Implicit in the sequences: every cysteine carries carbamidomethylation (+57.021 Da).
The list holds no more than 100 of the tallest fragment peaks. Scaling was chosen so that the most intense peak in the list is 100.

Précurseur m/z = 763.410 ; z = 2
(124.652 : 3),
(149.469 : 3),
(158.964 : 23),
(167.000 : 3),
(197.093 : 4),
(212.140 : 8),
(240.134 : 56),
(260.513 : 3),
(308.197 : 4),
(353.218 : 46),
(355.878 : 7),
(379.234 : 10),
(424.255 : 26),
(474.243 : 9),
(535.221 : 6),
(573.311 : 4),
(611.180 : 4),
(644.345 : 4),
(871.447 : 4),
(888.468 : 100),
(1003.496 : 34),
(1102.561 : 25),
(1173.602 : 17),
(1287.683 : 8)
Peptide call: [Delta:H(2)C(2)]-VNLAVDPFAVGQNR (90%)
PTMs: an acetaldehyde adduct on the N-terminus | Calculated mass: 1524.8049 Da | Protein match: Copper resistance protein CopC/CopD (NVIE_014310, A0A060HR63) | Order not shown by the fragments: V1-N2, P7-F8, G11-R14
Explained peaks:
474.243 → y4
573.311 → y5 +V
644.345 → y6 +A
888.468 → y8 +PF
1003.496 → y9 +D
1102.561 → y10 +V
1173.602 → y11 +A
240.134 → b2 +[Delta:H(2)C(2)]-VN
353.218 → b3 +L
424.255 → b4 +A
871.447 → y8-17
212.140 → a2

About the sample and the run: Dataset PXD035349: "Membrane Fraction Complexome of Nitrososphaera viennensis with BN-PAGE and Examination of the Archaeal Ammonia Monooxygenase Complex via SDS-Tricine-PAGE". The sample analysed here came from Nitrososphaera viennensis EN76. Digested with trypsin. Spectrometer: Q Exactive HF. The software merged each recognised isotope cluster into one peak at charge 1.